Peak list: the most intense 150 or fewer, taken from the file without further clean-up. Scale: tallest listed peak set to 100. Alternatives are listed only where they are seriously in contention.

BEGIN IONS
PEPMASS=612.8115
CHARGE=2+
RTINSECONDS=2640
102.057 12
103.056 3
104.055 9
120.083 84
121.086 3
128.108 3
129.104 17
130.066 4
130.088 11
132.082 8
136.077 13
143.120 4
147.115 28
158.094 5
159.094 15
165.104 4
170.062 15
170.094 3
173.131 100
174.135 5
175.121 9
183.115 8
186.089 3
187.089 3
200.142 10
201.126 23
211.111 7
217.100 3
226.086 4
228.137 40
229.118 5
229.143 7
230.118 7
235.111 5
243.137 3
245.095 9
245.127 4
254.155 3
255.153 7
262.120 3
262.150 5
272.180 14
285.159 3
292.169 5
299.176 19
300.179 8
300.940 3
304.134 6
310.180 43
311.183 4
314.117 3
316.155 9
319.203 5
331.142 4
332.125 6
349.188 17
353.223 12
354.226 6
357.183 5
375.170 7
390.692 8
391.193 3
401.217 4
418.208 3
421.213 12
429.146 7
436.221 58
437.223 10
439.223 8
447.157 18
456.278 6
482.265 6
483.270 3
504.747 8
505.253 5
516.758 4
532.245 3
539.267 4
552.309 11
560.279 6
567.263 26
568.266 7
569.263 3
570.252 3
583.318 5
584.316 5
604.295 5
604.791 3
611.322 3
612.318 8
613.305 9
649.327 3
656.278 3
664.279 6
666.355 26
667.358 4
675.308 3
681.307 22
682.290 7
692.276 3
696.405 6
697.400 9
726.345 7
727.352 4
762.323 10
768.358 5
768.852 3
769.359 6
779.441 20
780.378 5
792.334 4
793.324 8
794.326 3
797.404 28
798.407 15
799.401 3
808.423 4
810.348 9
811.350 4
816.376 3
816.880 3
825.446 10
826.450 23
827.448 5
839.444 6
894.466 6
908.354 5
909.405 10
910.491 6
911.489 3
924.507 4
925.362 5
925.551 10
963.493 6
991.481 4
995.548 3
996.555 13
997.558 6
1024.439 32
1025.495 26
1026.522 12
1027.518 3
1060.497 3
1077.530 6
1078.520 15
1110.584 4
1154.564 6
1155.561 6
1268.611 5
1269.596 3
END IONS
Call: FNS(-18.01)DINLEYK 80%; or FNSD(-18.01)INLEYK 10%
Localization is not certain.
Observed mass: 1223.608 Da
Peak identities under the best match: 120.083 -> Imm-F | 310.180 -> y2 | 147.115 -> y1 | 666.355 -> y5 | 779.441 -> y6 | 129.104 -> y1-H2O | 136.077 -> Imm-Y | 421.213 -> y3-H2O | 102.057 -> Imm-E | 552.309 -> y4 | 130.088 -> y1-NH3 | 245.095 -> b2-NH3 | 439.223 -> y3 | 429.146 -> b4-NH3 | 894.466 -> y7 | 1077.530 -> y9 | 963.493 -> y8 | 769.359 -> b7-NH3 | 604.295 -> p-NH3^2 | 292.169 -> y2-H2O | 357.183 -> int(NLE) | 539.267 -> y9^2 | 667.358 -> y5+i | 311.183 -> y2+i | 331.142 -> b3 | 262.120 -> b2 | 1060.497 -> b9-H2O | 314.117 -> b3-NH3 | 121.086 -> Imm-F+i | 649.327 -> y5-NH3 | 656.278 -> b6-NH3

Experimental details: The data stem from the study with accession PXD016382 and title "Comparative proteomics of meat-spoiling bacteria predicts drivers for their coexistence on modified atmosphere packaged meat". Enzyme: trypsin. For these measurements the instrument was Q Exactive HF-X and fragmentation was done by HCD.